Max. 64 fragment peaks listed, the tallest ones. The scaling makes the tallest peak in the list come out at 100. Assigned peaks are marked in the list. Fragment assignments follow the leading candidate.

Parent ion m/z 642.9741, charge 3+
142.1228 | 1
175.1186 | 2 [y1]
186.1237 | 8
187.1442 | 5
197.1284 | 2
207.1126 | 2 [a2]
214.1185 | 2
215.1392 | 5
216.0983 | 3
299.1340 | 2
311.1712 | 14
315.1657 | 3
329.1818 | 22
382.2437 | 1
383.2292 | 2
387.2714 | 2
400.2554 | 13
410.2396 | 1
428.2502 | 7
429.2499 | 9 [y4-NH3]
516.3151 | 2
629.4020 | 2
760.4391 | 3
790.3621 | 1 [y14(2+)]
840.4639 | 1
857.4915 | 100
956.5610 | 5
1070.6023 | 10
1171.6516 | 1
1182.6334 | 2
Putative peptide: SFISTMEEAAHYNSLAR (tentative, 60%)
Precursor neutral mass: 1925.900 Da
Probable second peptide in the scan: LTNVPMLEVLR/2 at m/z 642.87, with b2 215.14, b3 329.18, y3 387.27, b4 428.25, y4 516.32, y5 629.40, y6 760.44, y7 857.49, y8 956.56, y9 1070.60, y10 1171.65

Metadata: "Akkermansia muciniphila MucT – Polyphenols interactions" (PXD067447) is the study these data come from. Biological source: Akkermansia muciniphila ATCC BAA-835. Sample details: strain: MucT (ATCC BAA-835); material: cells; medium: basal medium; treatment: vehicle control; time: 12 h. Proteolysis was carried out with trypsin. Peptides were fragmented with HCD and the spectra were recorded on Orbitrap Exploris 480.